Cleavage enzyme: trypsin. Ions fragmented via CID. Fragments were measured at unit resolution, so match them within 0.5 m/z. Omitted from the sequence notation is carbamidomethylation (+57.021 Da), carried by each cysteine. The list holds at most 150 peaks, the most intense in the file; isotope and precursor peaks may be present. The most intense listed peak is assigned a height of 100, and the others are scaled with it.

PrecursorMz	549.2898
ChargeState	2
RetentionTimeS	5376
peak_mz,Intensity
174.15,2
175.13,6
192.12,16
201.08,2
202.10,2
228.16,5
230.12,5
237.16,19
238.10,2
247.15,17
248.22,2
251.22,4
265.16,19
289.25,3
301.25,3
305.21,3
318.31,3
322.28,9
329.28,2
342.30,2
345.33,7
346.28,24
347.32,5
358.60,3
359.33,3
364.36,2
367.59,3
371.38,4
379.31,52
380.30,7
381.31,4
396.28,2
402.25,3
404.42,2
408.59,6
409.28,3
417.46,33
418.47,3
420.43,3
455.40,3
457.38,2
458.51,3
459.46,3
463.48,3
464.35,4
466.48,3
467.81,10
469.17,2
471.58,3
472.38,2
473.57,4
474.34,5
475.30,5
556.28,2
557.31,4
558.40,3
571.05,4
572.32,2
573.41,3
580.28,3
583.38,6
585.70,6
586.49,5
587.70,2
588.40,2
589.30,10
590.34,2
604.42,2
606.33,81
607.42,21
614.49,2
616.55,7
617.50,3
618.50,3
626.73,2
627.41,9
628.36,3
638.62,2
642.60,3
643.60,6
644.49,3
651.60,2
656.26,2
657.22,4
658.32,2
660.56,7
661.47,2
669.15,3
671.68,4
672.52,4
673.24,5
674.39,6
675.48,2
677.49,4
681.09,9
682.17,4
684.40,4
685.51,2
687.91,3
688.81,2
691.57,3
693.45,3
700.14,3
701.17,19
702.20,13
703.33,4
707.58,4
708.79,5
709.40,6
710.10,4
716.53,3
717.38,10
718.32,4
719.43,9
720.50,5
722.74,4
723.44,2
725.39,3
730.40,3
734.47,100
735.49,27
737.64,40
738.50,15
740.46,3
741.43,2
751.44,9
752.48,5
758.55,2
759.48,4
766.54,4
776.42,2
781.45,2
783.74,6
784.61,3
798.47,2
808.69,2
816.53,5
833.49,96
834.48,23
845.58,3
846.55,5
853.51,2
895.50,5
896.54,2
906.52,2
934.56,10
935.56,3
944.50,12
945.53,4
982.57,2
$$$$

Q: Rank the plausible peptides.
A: YTVQNLGFR (prob. 99%)

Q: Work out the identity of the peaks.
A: 175.13 y1, 322.28 y2, 379.31 y3, 606.33 y5, 734.47 y6, 833.49 y7, 417.46 y7(2+), 934.56 y8, 467.81 y8(2+), 265.16 b2, 719.43 b6, 776.42 b7, 717.38 y6-17, 247.15 b2-18, 346.28 b3-18, 589.30 b5-17, 906.52 b8-17, 237.16 a2, 380.30 y3 iso1, 590.34 b5-17 iso1, 607.42 y5 iso1, 718.32 y6-17 iso1, 720.50 b6 iso1, 735.49 y6 iso1, 834.48 y7 iso1, 935.56 y8 iso1